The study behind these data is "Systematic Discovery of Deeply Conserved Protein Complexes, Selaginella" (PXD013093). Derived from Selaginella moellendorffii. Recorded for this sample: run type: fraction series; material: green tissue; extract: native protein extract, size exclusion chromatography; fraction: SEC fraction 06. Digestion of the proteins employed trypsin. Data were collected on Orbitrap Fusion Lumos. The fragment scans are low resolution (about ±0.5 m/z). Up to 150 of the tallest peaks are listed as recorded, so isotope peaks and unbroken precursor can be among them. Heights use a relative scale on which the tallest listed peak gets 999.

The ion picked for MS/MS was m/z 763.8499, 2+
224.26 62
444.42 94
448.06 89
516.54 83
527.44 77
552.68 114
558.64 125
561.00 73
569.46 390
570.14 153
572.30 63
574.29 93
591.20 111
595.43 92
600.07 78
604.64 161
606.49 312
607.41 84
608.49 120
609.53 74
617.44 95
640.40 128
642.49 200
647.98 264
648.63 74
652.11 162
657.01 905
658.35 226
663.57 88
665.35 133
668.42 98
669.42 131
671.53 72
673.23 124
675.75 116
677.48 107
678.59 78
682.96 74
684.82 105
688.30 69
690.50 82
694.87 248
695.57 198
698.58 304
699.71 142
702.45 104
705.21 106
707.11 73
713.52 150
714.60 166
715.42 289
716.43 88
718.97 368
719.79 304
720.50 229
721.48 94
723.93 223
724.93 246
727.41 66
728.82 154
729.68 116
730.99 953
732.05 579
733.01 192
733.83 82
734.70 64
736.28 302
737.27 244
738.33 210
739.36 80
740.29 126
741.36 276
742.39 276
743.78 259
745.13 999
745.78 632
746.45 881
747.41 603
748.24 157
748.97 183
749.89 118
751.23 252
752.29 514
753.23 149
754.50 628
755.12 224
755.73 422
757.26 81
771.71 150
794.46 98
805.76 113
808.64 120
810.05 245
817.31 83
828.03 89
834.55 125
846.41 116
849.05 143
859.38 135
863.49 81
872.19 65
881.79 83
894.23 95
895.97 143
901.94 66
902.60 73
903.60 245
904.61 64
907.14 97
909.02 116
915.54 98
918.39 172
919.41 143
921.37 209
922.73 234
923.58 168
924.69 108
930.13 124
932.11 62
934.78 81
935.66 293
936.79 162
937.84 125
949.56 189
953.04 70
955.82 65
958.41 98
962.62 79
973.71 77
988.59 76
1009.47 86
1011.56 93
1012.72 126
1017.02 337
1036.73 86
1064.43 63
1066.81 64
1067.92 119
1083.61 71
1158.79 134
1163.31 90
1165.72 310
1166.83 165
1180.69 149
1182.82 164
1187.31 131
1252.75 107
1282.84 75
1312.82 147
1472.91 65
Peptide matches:
* TLM(ox)ETTDLSEDQK [90%]
Molecular formula: C61H103N15O28S | Precursor mass error: +2.3 ppm | Intensity explained: 14% | Bond coverage: 8 of 12 | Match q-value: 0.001 | Precursor neutral mass: 1525.685 Da | Residues the ladder does not order: D7-L8, S9-D11, Q12-K13
Fragment matches: 606.49 (y5); 607.41 (y5 isotope); 657.01 (y11++); 713.52 (y12++); 754.50 (p-H2O++); 834.55 (y7); 903.60 (b8-H2O); 935.66 (y8); 936.79 (y8 isotope); 1036.73 (y9); 1165.72 (y10); 1166.83 (y10 isotope); 1252.75 (b11); 1312.82 (y11)